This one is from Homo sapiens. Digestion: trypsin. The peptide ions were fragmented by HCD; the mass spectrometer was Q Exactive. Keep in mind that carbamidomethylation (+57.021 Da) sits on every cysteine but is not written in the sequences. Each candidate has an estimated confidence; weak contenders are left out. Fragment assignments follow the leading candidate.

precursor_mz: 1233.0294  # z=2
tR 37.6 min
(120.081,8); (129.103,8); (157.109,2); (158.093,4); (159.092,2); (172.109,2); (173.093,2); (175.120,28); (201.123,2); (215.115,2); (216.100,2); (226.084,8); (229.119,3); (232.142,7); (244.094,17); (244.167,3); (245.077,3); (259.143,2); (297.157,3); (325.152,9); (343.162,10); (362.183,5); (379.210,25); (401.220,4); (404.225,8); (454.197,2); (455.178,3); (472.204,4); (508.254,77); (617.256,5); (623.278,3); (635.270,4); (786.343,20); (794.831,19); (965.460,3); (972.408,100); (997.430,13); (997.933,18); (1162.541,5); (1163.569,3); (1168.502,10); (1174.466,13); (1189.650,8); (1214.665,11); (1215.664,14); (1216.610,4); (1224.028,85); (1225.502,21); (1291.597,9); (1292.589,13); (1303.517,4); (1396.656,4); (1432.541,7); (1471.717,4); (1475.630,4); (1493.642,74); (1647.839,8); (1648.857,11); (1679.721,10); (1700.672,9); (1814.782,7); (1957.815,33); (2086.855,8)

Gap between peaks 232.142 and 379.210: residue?
The match is phenylalanine (F): gap 147.068, residue mass 147.068.

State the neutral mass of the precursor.
2464.044 Da, obtained as 2 × (m/z − 1.00728).

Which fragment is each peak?
* 175.120 = y1+ +R
* 232.142 = y2+ +G
* 379.210 = y3+ +F
* 508.254 = y4+ +E
* 623.278 = y5+ +D
* 786.343 = y6+ +Y
* 972.408 = y8+ +GE
* 1174.466 = y10+ +SD
* 1303.517 = y11+ +E
* 1432.541 = y12+ +E
* 794.831 = y13++ +R
* 997.430 = y16++ +YIE
* 1168.502 = y19++ +NVE
* 244.094 = b2+ +EN
* 343.162 = b3+ +V
* 472.204 = b4+ +E
* 635.270 = b5+ +Y
* 1162.541 = b9+
* 1291.597 = b10+ +E
* 1493.642 = b12+ +SD
* 1679.721 = b14+ +GE
* 1957.815 = b16+ +YD
* 2086.855 = b17+ +E
* 157.109 = y1-H2O+
* 158.093 = y1-NH3+
* 215.115 = y2-NH3+
* 362.183 = y3-NH3+
* 1700.672 = y14-NH3+
* 226.084 = b2-H2O+
* 325.152 = b3-H2O+
* 454.197 = b4-H2O+
* 455.178 = b4-NH3+
* 617.256 = b5-H2O+
* 1475.630 = b12-H2O+
* 216.100 = a2+
* 1224.028 = precursor-H2O++
* 201.123 = int VE-CO
* 229.119 = int VE
* 245.077 = int DE
* 120.081 = imm. F
* 997.933 = y16++ isotope
* 1292.589 = b10+ isotope

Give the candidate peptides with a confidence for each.
ENVEYIEREESDGEYDEFGR
Match confidence: confident

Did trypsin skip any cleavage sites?
1: after R8.